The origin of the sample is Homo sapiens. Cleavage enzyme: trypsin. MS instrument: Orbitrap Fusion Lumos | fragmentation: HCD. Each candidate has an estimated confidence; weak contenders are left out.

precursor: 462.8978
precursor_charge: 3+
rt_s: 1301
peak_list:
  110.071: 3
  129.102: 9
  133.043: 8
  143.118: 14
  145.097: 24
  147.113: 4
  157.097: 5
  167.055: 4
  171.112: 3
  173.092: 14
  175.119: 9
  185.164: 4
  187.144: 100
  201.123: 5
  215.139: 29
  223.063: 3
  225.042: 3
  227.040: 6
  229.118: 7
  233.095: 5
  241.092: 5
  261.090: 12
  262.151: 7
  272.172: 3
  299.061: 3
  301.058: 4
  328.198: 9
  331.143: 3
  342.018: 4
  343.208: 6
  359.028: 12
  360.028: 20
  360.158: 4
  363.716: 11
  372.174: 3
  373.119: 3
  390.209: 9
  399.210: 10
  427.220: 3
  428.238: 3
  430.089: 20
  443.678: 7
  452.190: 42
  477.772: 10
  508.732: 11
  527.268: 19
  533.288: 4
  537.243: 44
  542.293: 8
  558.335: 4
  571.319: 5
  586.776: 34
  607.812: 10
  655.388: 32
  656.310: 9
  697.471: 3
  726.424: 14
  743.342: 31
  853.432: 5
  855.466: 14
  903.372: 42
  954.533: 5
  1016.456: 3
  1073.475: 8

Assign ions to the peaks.
110.07 [imm(H)]; 129.10 [int. VG-CO]; 133.04 [imm(C(cam))]; 143.12 [int. GI-CO]; 157.10 [int. VG]; 171.11 [int. GI]; 175.12 [y1]; 187.14 [a2]; 215.14 [b2]; 262.15 [y2]; 331.14 [int. GIC[Carbamidomethyl]]; 372.17 [y6 2+]; 390.21 [y3]; 443.68 [y7-NH3 2+]; 452.19 [y7 2+]; 508.73 [y8 2+]; 527.27 [y4]; 537.24 [y9 2+]; 586.78 [y10 2+]; 656.31 [y5]; 743.34 [y6]; 903.37 [y7]; 1016.46 [y8]; 1073.48 [y9]

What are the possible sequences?
TLVGIC[Carbamidomethyl]SEHQSR
Assignment confidence: 99%

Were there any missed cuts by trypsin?
Count: 0.

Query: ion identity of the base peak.
The peak at m/z 187.144 comes from a2, that is, the first 2 residues (TL), charge 1+, minus CO.

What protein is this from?
Protein unc-45 homolog A (UNC45A, Q9H3U1), residues 218 to 229.

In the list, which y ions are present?
y1, y2, y3, y4, y5, y6, y7, y8, y9 and y10.